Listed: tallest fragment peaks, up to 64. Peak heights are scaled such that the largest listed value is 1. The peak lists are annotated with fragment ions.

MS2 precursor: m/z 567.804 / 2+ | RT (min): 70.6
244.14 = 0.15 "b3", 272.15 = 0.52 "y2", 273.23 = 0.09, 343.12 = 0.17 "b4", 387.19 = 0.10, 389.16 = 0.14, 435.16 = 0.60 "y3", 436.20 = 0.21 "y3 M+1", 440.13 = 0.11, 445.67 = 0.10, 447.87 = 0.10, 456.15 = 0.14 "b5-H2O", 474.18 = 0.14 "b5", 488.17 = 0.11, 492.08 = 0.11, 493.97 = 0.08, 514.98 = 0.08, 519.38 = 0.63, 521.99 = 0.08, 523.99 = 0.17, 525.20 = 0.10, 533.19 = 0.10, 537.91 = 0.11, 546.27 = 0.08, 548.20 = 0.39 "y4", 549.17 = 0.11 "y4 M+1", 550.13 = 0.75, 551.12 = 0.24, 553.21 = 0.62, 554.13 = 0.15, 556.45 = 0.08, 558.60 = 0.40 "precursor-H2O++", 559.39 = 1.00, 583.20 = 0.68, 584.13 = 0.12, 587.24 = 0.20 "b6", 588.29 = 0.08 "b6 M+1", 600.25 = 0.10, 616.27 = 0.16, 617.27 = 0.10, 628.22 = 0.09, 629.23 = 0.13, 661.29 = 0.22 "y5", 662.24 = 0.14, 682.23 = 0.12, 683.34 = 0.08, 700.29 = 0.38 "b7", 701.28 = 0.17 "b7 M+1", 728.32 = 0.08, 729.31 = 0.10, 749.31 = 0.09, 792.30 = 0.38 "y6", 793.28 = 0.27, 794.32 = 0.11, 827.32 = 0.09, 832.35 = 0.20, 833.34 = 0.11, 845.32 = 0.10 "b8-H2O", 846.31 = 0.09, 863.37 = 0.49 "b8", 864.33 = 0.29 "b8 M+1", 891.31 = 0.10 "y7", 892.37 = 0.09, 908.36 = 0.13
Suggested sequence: TAAVMLLM(diox)PR
Match probability: 90%
Modified residues: dioxidation on M8 | Chemical formula: C48H87N13O14S2 | Calculated mass: 1133.5937 Da | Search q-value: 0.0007 | Organism: Escherichia coli | Measured neutral mass: 1133.593 Da | Stretches of unproven order: T1-A3, P9-R10

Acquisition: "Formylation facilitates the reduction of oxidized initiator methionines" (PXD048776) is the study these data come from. The sample is from Escherichia coli. The sample: method: C18 nanoLC, Orbitrap Fusion Lumos, positive mode, DDA CID. The enzyme used for digestion was trypsin. Peptide fragmentation: CID. Fragment m/z values are accurate only to about 0.5.